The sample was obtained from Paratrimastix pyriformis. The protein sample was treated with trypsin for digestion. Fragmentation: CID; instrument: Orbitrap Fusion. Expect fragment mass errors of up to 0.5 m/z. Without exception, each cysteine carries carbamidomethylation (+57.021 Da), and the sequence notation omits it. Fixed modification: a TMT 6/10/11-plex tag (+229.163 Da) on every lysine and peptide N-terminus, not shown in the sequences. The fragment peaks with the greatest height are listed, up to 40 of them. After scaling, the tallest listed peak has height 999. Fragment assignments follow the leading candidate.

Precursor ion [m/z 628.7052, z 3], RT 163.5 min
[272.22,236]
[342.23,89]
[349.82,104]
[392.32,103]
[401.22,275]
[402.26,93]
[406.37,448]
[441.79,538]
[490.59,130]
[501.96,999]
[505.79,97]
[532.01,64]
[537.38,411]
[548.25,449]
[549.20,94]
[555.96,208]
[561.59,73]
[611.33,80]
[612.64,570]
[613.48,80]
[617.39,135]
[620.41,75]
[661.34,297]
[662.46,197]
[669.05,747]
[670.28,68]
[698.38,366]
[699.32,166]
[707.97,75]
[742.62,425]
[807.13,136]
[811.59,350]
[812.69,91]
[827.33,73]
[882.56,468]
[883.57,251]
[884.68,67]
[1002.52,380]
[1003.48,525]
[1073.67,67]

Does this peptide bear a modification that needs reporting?
Negative.

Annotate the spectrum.
272.22	y2 +PR
401.22	y3 +E
548.25	y4 +F
661.34	y5 +I
1002.52	y8 +PML
501.96	y8²⁺
1073.67	y9 +A
537.38	y9²⁺
698.38	b5
349.82	b5²⁺
811.59	b6 +I
406.37	b6²⁺
882.56	b7 +A
441.79	b7²⁺
490.59	b8²⁺ +P
555.96	b9²⁺ +M
612.64	b10²⁺ +L
669.05	b11²⁺ +I
742.62	b12²⁺ +F
807.13	b13²⁺ +E
402.26	y3 iso1
549.20	y4 iso1
699.32	b5 iso1
812.69	b6 iso1
883.57	b7 iso1

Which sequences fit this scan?
LQGLGIAPMLIFEPR
Confidence: secure

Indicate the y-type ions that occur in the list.
y2, y3, y4, y5, y8 and y9.